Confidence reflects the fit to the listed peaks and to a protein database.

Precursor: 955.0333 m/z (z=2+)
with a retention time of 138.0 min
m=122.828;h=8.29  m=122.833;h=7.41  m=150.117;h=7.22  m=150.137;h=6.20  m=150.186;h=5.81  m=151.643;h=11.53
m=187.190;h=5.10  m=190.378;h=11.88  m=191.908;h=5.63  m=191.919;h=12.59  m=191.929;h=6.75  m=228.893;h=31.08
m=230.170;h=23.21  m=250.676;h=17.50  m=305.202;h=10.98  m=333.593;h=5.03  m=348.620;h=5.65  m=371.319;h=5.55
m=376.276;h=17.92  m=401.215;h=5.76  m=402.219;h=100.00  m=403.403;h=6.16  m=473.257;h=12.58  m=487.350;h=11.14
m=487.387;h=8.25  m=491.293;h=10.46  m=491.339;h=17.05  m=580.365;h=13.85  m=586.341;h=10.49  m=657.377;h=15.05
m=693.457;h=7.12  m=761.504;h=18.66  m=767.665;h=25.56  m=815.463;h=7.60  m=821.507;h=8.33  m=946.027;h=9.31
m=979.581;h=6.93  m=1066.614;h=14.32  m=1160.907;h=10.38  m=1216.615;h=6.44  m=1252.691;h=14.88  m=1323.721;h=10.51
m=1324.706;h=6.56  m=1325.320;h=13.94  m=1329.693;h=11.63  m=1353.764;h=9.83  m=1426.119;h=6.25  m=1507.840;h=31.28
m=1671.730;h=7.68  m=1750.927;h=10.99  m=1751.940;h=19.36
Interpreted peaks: 376.276: y1 | 580.365: y3 | 693.457: y4 | 821.507: y6 | 979.581: y8 | 1066.614: y9 | 1252.691: y10 | 1323.721: y11 | 1507.840: y13 | 402.219: b2 | 473.257: b3 | 586.341: b4 | 657.377: b5 | 1216.615: b11 | 1329.693: b12 | 946.027: precursor-H2O(2+) | 230.170: tag ion
Top candidate: [+229.1629]-GN[+0.9840]AIAWSSAGALGFK[+229.1629] [very strong]
Mass error: +0.5 ppm
Explained intensity: 47%
Backbone bonds with an ion: 10 of 14
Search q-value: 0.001
Source protein: Small ribosomal subunit protein uS11 (rpsK, J7MB05)
Order not shown by the fragments: G1-N2, S8-A9, G10-A11, G13-F14

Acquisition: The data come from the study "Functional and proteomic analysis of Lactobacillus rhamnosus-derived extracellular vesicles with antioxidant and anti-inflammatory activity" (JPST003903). organism=Lacticaseibacillus rhamnosus. The study compares the proteomes of naturally secreted extracellular vesicles (EVs) and artificially generated cell-derived vesicles (CDVs) from a water kefir isolate of Lactobacillus rhamnosus. The vesicle types were also compared in antioxidant and anti-inflammatory cell assays. Six samples were TMT 6-plex labelled and pooled into one LC-MS/MS run. Vesicles lysed in 8 M urea, reduced with DTT, alkylated with iodoacetamide, trypsin digested, C18 desalted, TMT 6-plex labelled and pooled; nano-LC on PepMap C18 50 cm, 180 min gradient, Orbitrap Exploris 480. Sample conditions: strain: BS-Pro-8 (KCTC 15876BP); material: bacterial vesicles (extracellular vesicles and cell-derived vesicles, pooled); method: TMT 6-plex, nano-LC C18, Orbitrap Exploris 480; tmt channels: extracellular vesicles and cell-derived vesicles. The protease used was trypsin. The experiment used HCD for fragmentation.